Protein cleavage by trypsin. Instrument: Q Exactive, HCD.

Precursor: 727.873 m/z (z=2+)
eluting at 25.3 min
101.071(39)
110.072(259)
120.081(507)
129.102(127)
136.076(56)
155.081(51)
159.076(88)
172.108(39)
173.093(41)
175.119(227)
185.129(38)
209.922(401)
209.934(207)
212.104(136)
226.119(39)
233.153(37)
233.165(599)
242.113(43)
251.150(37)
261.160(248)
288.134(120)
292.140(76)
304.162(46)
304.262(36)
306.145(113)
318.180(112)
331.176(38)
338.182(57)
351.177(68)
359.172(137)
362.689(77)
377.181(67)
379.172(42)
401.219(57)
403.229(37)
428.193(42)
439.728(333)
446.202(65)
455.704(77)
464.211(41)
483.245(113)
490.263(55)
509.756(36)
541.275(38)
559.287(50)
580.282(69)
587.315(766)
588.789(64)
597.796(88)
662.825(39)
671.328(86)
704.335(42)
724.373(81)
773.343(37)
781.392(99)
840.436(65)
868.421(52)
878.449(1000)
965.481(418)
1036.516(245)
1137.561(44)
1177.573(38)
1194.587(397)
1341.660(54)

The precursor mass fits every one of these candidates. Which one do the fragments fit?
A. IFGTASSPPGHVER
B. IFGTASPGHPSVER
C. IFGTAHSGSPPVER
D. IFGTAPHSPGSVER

The answer is B. b and y ions matched: 16 for A, 20 for B, 14 for C and 18 for D.

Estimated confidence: confident, 99%
Annotation: 878.449 y8, 587.315 y5, 233.165 a2, 120.081 F immonium, 965.481 b10, 1194.587 y12, 439.728 y8++, 110.072 H immonium, 261.160 b2, 1036.516 y10, 175.119 y1, 288.134 int. FGT-H2O, 306.145 int. FGT, 483.245 b10++, 318.180 b3, 781.392 y7, 159.076 int. GT, 597.796 y12++, 671.328 y13++, 724.373 y6, 292.140 int. PGH, 377.181 int. FGTA, 840.436 a9, 588.789 y12-H2O++, 401.219 b4-H2O, 490.263 b5, 1341.660 y13, 868.421 b9, 155.081 int. PG, 559.287 b6-H2O, 304.162 y2, 1137.561 y11, 242.113 int. SPG, 379.172 int. SPGH, 173.093 int. TA, 403.229 y3, 509.756 y10-H2O++